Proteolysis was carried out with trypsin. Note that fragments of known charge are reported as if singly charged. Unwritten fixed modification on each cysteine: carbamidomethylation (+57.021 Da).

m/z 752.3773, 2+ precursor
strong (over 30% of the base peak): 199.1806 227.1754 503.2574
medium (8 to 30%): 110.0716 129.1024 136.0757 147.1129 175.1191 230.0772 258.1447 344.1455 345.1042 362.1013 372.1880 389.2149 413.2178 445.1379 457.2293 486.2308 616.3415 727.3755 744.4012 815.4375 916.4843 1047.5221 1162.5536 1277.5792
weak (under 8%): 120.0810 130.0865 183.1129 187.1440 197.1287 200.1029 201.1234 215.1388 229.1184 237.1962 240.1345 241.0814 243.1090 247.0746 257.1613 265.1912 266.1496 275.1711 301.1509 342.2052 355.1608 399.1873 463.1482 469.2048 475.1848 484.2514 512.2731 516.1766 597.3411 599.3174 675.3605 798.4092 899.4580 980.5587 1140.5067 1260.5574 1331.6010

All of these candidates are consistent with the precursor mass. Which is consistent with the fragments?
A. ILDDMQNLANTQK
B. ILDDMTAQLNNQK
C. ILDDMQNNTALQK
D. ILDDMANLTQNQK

Pick B, ILDDMTAQLNNQK.

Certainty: 99%
Annotation: 129.1024 (y1-H2O); 130.0865 (y1-NH3); 147.1129 (y1); 199.1806 (a2); 200.1029 (internal AQ); 201.1234 (internal LD-CO); 227.1754 (b2); 229.1184 (internal LD); 243.1090 (internal NQ); 247.0746 (internal DM); 257.1613 (y2-H2O); 258.1447 (y2-NH3); 275.1711 (y2); 301.1509 (internal TAQ); 342.2052 (b3); 344.1455 (internal LDD); 362.1013 (internal DDM); 372.1880 (y3-NH3); 389.2149 (y3); 457.2293 (b4); 463.1482 (internal DDMT); 475.1848 (internal LDDM); 486.2308 (y4-NH3); 503.2574 (y4); 599.3174 (y5-NH3); 616.3415 (y5); 727.3755 (y6-NH3); 744.4012 (y6); 798.4092 (y7-NH3); 815.4375 (y7); 899.4580 (y8-NH3); 916.4843 (y8); 1047.5221 (y9); 1162.5536 (y10); 1260.5574 (y11-NH3); 1277.5792 (y11)